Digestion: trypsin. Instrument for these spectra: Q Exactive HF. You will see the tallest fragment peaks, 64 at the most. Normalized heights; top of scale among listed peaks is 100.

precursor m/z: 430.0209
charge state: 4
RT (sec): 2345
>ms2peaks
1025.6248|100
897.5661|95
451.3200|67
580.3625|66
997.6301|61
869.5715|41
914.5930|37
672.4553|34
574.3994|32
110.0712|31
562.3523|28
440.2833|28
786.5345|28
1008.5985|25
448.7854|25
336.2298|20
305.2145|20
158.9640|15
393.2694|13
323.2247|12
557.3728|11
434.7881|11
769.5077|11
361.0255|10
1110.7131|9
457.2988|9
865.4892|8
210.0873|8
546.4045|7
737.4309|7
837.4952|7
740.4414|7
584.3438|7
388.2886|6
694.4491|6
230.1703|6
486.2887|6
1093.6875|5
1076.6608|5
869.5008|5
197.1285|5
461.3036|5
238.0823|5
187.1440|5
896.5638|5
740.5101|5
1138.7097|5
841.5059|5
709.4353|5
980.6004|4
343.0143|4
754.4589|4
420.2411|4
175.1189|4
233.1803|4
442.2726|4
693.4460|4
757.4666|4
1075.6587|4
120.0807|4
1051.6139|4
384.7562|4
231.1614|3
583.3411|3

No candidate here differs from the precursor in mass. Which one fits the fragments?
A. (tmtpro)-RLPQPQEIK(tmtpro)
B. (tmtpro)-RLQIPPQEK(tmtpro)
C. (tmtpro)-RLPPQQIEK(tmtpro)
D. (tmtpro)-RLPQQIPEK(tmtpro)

Chosen: C ((tmtpro)-RLPPQQIEK(tmtpro)). Counting the matched b and y ions gives 7 for A, 4 for B, 9 for C and 5 for D.

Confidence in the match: very high, 99%
Labelled peaks: {"451.3200": "y1+", "580.3625": "y2+", "574.3994": "b2+", "562.3523": "y2-H2O+", "448.7854": "b5++", "336.2298": "b3++", "305.2145": "intact tag", "557.3728": "b2-NH3+", "546.4045": "a2+", "896.5638": "b5+", "693.4460": "y3+", "384.7562": "b4++", "231.1614": "b1++"}